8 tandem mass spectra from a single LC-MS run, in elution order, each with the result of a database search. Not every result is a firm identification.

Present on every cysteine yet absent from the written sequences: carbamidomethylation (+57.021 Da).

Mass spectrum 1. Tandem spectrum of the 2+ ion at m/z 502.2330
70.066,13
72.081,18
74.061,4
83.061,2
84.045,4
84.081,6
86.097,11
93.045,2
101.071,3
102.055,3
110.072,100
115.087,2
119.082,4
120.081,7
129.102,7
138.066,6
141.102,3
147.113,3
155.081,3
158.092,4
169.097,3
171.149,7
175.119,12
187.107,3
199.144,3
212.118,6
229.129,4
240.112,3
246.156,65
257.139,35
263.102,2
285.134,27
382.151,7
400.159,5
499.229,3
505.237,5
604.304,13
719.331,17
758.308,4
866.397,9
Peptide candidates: {"HFDVSGDAR": "99%"}
Chemical formula: C42H62N14O15
Ions assigned:
* 110.072 = Imm-H
* 246.156 = y2
* 257.139 = a2
* 285.134 = b2
* 72.081 = Imm-V
* 719.331 = y7
* 604.304 = y6
* 175.119 = y1
* 866.397 = y8
* 382.151 = b3-H2O
* 120.081 = Imm-F
* 505.237 = y5
* 400.159 = b3
* 758.308 = b7
* 158.092 = y1-NH3
* 229.129 = y2-NH3
* 499.229 = b4
* 169.097 = int(VS-H2O)
* 187.107 = int(VS)
* 263.102 = int(FD)

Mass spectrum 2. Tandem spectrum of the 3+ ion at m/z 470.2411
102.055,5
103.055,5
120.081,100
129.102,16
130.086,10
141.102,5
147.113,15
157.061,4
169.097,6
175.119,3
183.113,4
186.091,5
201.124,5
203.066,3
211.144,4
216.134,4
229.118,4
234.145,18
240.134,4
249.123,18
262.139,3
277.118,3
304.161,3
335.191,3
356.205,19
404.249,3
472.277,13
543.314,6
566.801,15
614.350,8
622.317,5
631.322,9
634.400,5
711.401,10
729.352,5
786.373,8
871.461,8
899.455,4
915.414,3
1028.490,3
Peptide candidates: {"FEGGDRTLEGLSK": "90%"}
Chemical formula: C60H97N17O22
Ions assigned:
* 120.081 = Imm-F
* 249.123 = a2
* 234.145 = y2
* 129.102 = y1-H2O
* 147.113 = y1
* 566.801 = y11++
* 130.086 = y1-NH3
* 631.322 = y12++
* 201.124 = int(LS)
* 102.055 = Imm-E
* 622.317 = y12-H2O++
* 216.134 = y2-H2O
* 183.113 = int(LS-H2O)
* 277.118 = b2
* 404.249 = y4

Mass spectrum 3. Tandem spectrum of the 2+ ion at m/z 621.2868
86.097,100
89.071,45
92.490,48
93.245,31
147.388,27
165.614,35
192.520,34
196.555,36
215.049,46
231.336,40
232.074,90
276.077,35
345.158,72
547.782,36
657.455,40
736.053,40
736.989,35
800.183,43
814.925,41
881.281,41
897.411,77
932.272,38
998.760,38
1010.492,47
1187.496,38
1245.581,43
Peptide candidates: {"ACLACSSPFTK": "60%"}
Ions assigned:
* 86.097 = Imm-L/I
* 232.074 = b2
* 897.411 = y8
* 345.158 = b3
* 1010.492 = y9

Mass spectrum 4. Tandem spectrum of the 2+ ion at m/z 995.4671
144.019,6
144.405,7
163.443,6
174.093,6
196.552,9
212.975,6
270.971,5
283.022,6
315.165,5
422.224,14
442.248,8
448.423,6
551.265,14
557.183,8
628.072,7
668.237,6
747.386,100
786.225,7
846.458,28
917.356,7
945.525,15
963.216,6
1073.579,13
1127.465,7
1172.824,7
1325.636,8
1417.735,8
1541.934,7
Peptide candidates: {"SGADNEDDLQVVPVESTSK": "90%"}
Chemical formula: C81H132N22O36
Ions assigned:
* 747.386 = y7
* 846.458 = y8
* 945.525 = y9
* 551.265 = y5
* 422.224 = y4
* 1073.579 = y10
* 557.183 = b6-NH3
* 917.356 = b9

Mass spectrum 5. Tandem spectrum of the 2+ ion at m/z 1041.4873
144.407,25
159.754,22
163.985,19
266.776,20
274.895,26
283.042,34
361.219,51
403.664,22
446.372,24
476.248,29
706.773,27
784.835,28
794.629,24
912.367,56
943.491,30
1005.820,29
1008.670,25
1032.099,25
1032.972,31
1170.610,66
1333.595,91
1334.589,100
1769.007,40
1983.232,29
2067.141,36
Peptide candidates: {"YCGYRPDNIPQLEDVSR": "90%"}
Chemical formula: C89H136N26O30S
Ions assigned:
* 1170.610 = y10
* 912.367 = b7
* 361.219 = y3
* 1032.972 = precursor-NH3++
* 943.491 = y8
* 476.248 = y4

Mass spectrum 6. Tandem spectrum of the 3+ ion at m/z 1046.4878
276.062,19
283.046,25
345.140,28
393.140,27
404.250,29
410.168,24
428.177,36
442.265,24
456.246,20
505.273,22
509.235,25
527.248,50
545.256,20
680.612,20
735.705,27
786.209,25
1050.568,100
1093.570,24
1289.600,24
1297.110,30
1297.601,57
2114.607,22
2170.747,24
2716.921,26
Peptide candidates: {"SAGETVPEGFTCIDSTYSGQPANLNHGSLK": "60%"}
Ions assigned:
* 1050.568 = y10
* 1297.601 = y24++ 13C
* 527.248 = b6-H2O
* 428.177 = b5-H2O
* 1297.110 = y24++
* 404.250 = y4
* 345.140 = b4
* 545.256 = b6

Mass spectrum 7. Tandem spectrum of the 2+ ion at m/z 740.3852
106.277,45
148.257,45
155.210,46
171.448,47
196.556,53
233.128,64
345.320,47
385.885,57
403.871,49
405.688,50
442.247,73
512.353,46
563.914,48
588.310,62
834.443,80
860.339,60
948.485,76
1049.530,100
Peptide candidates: {"IGPYTNFVNIGER": "90%"}
Chemical formula: C67H102N18O20
Ions assigned:
* 1049.530 = y9
* 834.443 = y7
* 948.485 = y8
* 588.310 = y5

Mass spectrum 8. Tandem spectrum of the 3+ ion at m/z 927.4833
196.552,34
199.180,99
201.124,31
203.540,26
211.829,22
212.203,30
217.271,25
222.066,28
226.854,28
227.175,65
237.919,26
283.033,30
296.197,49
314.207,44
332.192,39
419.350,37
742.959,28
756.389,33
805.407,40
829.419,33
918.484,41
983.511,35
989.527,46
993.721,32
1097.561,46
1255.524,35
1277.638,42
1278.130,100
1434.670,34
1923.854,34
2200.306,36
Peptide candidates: {"ILSLCEVEVYGYRAPTGENLALQGK": "60%"}
Ions assigned:
* 1278.130 = y23++ 13C
* 199.180 = a2
* 227.175 = b2
* 296.197 = b3-H2O
* 1097.561 = y20++
* 314.207 = b3
* 1277.638 = y23++
* 332.192 = y3
* 983.511 = y18++

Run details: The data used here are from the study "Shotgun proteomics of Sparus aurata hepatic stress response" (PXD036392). The sample was sourced from Sparus aurata. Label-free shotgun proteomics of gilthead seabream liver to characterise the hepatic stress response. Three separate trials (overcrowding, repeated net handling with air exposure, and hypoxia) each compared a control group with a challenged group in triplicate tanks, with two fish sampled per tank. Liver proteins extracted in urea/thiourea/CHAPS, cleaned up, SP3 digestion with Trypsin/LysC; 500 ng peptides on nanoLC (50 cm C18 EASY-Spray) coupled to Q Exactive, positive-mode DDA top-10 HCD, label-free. Protein digestion was performed with trypsin. Instrument used: Q Exactive.